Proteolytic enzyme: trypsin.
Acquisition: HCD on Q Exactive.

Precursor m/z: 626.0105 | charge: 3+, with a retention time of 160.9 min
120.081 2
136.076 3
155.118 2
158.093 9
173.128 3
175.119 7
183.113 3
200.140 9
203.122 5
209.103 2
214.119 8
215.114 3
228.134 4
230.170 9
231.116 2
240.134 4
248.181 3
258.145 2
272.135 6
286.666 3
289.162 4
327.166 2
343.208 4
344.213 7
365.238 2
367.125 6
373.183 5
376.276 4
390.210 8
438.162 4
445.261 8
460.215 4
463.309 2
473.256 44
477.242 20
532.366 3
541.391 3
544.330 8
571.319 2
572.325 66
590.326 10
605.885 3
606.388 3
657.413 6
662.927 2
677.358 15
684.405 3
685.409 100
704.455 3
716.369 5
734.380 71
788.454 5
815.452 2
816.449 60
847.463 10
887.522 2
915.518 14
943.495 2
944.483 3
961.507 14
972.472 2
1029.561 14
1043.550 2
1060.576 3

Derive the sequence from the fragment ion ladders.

Since the precursor at m/z 626.0105 has charge 3+, its neutral mass is 1875.010 Da.

y series, C-terminal end first, starting from the mass of water plus a proton (19.018):
y1 175.119: +156.101 = R
y? 289.162: +114.043 = perhaps N, or G + G
y? 390.210: +101.048 = T
y? 477.242: +87.032 = S
y? 590.326: +113.084 = L/I
y? 677.358: +87.032 = S
y? 734.380: +57.022 = G
y? 847.463: +113.083 = L/I
y? 961.507: +114.044 = N
y? 1060.576: +99.069 = V
Mass difference, last y ion to MH+: 815.44 = an unread stretch

In the b series, reading runs from the N-terminus and begins at a proton (1.007):
b1 344.213: +343.206 = N with the terminal +229.16
b2 473.256: +129.043 = E
b3 572.325: +99.069 = V
b4 685.409: +113.084 = L/I
b5 816.449: +131.040 = M
b6 915.518: +99.069 = V
b7 1029.561: +114.043 = N

These steps get as far as [TMT6plex]-NEVLMVNLGSLST<gap 114.043>R, leaving the gaps open. Each L may be isoleucine.

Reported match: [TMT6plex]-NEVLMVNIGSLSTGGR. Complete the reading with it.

GG weighs 114.043, for the gap of 114.043.
Its calculated mass is 1875.009 Da, and the precursor gives 1875.010.

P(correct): 99%
Peak annotations: y1+ (175.119) | y3+ (289.162) | y4+ (390.210) | y5+ (477.242) | y6+ (590.326) | y7+ (677.358) | y8+ (734.380) | y9+ (847.463) | y10+ (961.507) | y11+ (1060.576) | b1+ (344.213) | b2+ (473.256) | b3+ (572.325) | b4+ (685.409) | b5+ (816.449) | b6+ (915.518) | b7+ (1029.561) | y1-NH3+ (158.093) | y2-NH3+ (215.114) | y3-NH3+ (272.135) | y4-NH3+ (373.183) | y5-NH3+ (460.215) | y8-H2O+ (716.369) | y10-H2O+ (943.495) | y10-NH3+ (944.483) | y11-NH3+ (1043.550) | a2+ (445.261) | a3+ (544.330) | a4+ (657.413) | a5+ (788.454) | a6+ (887.522) | internal NI-CO (200.140) | internal MV-CO (203.122) | internal VN (214.119) | internal NI (228.134) | internal MV (231.116) | internal IGS-H2O (240.134) | internal IGS (258.145) | cleaved tag (230.170)